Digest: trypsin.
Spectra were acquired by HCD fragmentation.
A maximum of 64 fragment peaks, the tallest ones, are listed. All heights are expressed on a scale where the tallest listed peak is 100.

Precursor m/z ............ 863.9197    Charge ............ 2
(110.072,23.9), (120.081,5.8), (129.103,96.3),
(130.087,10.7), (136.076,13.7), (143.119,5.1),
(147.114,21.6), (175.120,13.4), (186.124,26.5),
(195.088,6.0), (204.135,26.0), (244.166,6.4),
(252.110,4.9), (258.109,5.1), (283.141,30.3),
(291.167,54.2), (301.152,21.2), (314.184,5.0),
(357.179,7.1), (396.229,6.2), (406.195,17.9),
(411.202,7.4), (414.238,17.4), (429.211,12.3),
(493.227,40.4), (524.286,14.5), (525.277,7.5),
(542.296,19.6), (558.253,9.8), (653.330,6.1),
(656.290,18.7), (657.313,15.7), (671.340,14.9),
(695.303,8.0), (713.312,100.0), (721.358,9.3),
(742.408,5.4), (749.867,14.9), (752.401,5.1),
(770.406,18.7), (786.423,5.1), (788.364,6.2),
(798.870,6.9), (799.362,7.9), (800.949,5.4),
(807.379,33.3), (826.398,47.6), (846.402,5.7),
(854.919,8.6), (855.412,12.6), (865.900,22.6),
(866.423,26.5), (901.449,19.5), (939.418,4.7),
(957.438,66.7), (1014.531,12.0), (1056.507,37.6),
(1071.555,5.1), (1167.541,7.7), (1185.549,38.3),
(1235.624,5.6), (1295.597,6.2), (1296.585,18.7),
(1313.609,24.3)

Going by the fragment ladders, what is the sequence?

The precursor, m/z 863.9197 with charge state 2+, has neutral mass 1725.825 Da.

The y-ion series, read from the C-terminus, with a start of 19.018 (water plus a proton):
y1 147.114: +128.096 = K
y2 204.135: +57.021 = G
y3 291.167: +87.032 = S
y4 406.195: +115.028 = D
y5 493.227: +87.032 = S
y6 656.290: +163.063 = Y
y7 713.312: +57.022 = G
y8 826.398: +113.086 = L/I
y9 957.438: +131.040 = M
y10 1056.507: +99.069 = V
y11 1185.549: +129.042 = E
y12 1313.609: +128.060 = Q
Delta (MH+ - last y): 413.22 = residues left unassigned

b series (read from the N-terminus; start 1.007, a proton):
b ion 414.238: +413.231 = residues left unassigned
b ion 542.296: +128.058 = Q
b ion 671.340: +129.044 = E
b ion 770.406: +99.066 = V
b ion 901.449: +131.043 = M
b ion 1014.531: +113.082 = L/I
b ion 1071.555: +57.024 = G

From these steps alone: {413.231}QEVMLGYSDSGK. Each L may be isoleucine.

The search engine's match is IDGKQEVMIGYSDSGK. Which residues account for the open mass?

- IDGK: calculated 413.227, observed 413.231
Total: 1725.824 Da calculated, 1725.825 Da from the precursor.

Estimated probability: 99%
Peaks accounted for:
- 129.103: y1-H2O
- 130.087: y1-NH3
- 136.076: immonium Y
- 147.114: y1
- 186.124: y2-H2O
- 204.135: y2
- 258.109: int QE
- 291.167: y3
- 301.152: int DGK
- 314.184: int GKQ
- 357.179: int QEV
- 396.229: b4-H2O
- 406.195: y4
- 414.238: b4
- 429.211: int DGKQ
- 493.227: y5
- 524.286: b5-H2O
- 542.296: b5
- 653.330: b6-H2O
- 656.290: y6
- 657.313: y12(2+)
- 671.340: b6
- 695.303: y7-H2O
- 713.312: y7
- 721.358: y13(2+)
- 742.408: a7
- 749.867: y14(2+)
- 752.401: b7-H2O
- 770.406: b7
- 798.870: y15-NH3(2+)
- 807.379: y15(2+)
- 826.398: y8
- 854.919: prec-H2O(2+)
- 855.412: prec-NH3(2+)
- 901.449: b8
- 957.438: y9
- 1014.531: b9
- 1056.507: y10
- 1071.555: b10
- 1167.541: y11-H2O
- 1185.549: y11
- 1295.597: y12-H2O
- 1296.585: y12-NH3
- 1313.609: y12